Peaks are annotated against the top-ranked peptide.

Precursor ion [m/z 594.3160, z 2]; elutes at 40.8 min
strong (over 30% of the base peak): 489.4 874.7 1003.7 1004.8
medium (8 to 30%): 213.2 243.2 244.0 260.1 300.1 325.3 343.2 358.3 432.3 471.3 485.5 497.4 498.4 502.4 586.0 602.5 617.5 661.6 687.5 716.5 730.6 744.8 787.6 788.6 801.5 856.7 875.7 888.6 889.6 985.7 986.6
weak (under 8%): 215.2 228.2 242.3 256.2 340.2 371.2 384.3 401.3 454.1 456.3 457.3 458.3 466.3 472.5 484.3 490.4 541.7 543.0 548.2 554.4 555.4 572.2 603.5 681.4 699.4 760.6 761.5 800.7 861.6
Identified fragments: y2 (260.1), y4 (432.3), y5 (489.4), y6 (602.5), y7 (716.5), y8 (787.6), y9 (874.7), y10 (1003.7), y10^2 (502.4), b4 (401.3), y2-H2O (242.3), y3-NH3 (358.3), y5-H2O (471.3), y10-H2O (985.7), b7-H2O (681.4), y5+i (490.4), y6+i (603.5), y8+i (788.6), y9+i (875.7), y10+i (1004.8)
Proposed peptide: ALESANLGGDKL
Probability: 0.99
Other possibilities: none
Formula: C50H86N14O19; Mass error: -1.6 ppm; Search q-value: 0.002; Observed mass: 1186.617 Da; Order not fixed by the main ion series: A1-L2, G9-D10, K11-L12

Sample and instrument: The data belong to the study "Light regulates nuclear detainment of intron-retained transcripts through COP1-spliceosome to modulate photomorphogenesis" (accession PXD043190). Origin (species): Arabidopsis thaliana. Sample conditions: genotype: DCS4 overexpression (Flag tag); treatment: immunoprecipitation bait DCS4 (Flag tag). Protein digestion was performed with trypsin. Fragmentation by HCD; spectra measured on Orbitrap Fusion. MS2 resolution: low (0.5 m/z tolerance).